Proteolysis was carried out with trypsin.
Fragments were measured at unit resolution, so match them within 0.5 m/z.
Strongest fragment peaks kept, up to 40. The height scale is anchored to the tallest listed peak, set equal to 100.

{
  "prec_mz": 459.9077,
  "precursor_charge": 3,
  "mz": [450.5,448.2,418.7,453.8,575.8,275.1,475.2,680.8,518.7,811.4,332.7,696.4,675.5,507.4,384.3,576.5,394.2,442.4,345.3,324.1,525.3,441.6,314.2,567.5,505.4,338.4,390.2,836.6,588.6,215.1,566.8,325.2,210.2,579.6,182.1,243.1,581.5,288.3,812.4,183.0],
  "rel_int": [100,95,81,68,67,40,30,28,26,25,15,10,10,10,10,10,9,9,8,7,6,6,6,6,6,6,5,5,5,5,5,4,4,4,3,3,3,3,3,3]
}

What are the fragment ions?
b2-H2O: 210.2
y4²⁺: 275.1
y5²⁺: 332.7
y10³⁺: 384.3
y6²⁺: 390.2
y7²⁺: 418.7
y3: 450.5
parent-H2O³⁺: 453.8
y8²⁺: 475.2
y9²⁺: 518.7
b5-NH3: 525.3
y10²⁺: 575.8
b7-H2O: 696.4
b8-H2O: 811.4
b8-H2O isotope: 812.4
y7: 836.6

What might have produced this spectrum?
QVNSLGDDVK[Label:13C(6)15N(2)]ER[Label:13C(6)15N(4)] (99%)